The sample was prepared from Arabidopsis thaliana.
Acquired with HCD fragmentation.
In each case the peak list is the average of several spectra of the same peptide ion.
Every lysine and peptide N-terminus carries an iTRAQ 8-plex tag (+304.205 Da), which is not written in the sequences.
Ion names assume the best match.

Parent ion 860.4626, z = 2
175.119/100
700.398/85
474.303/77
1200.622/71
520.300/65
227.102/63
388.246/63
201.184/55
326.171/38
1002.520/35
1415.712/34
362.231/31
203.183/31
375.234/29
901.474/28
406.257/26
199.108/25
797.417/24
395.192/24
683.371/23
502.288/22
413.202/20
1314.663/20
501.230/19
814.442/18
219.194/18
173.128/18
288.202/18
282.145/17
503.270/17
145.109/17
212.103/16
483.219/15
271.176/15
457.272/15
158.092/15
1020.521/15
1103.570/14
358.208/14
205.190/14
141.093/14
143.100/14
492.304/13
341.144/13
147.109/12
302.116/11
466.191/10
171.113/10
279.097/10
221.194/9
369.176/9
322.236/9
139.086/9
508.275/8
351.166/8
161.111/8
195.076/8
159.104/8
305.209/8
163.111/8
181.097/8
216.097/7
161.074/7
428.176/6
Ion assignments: 175.119 -> y1 +R; 288.202 -> y2 +I; 375.234 -> y3 +S; 474.303 -> y4 +V; 700.398 -> y6 +PE; 814.442 -> y7 +N; 901.474 -> y8 +S; 1002.520 -> y9 +T; 1103.570 -> y10 +T; 1200.622 -> y11 +P; 1314.663 -> y12 +N; 406.257 -> b1 +T; 520.300 -> b2 +N; 1020.521 -> b7; 158.092 -> y1-NH3; 271.176 -> y2-NH3; 358.208 -> y3-NH3; 457.272 -> y4-NH3; 683.371 -> y6-NH3; 797.417 -> y7-NH3; 502.288 -> b2-H2O; 492.304 -> a2; 171.113 -> internal PT-CO; 181.097 -> internal PT-H2O; 199.108 -> internal PT; 212.103 -> internal NP; 227.102 -> internal PE; 326.171 -> internal PEV; 341.144 -> internal NPE; 413.202 -> internal PEVS; 428.176 -> internal SNPE; 501.230 -> internal PTTSN; 305.209 -> tag ion
Leading candidate: TNPTTSNPEVSIR
Estimated confidence: 0.99
Alternative assignments: none close
Modified residues: only the fixed ones | Calculated monoisotopic mass: 1718.9106 Da | Explained intensity: 65% | Backbone bonds with an ion: 11 of 12 | Source protein: ATP synthase subunit beta, chloroplastic (atpB, P19366) | Organism: Arabidopsis thaliana | Residues whose order the peaks leave open: P8-E9